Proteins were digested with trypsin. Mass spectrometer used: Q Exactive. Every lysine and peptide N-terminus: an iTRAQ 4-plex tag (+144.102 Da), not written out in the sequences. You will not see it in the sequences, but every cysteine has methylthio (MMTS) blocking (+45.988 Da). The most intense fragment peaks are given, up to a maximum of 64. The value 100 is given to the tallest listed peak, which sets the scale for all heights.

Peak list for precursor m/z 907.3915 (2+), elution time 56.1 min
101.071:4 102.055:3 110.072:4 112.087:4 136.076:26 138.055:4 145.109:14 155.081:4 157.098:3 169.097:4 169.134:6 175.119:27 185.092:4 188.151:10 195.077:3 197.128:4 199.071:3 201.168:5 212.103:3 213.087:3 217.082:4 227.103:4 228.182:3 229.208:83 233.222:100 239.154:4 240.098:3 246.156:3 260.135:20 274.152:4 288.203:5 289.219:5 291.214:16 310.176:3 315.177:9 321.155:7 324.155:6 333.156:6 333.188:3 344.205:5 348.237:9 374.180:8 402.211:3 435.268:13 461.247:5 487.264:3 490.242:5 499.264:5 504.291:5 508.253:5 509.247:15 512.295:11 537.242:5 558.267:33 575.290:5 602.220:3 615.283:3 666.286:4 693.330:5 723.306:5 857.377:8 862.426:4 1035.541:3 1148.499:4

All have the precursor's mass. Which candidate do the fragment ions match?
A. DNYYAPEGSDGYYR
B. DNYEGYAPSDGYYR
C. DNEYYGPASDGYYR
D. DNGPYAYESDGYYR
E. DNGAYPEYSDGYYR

B, sequence DNYEGYAPSDGYYR. Number of matched b and y ions: 5 for A, 9 for B, 6 for C, 4 for D and 4 for E.

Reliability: 0.99
Peak identities:
mz,ion
175.12,y(1)
558.27,y(4)
857.38,y(7)
1148.50,y(10)
260.14,b(1)
374.18,b(2)
537.24,b(3)
666.29,b(4)
723.31,b(5)
321.16,y(2)-NH3
509.25,a(3)
102.06,immonium E
112.09,immonium R-NH3
136.08,immonium Y
145.11,intact tag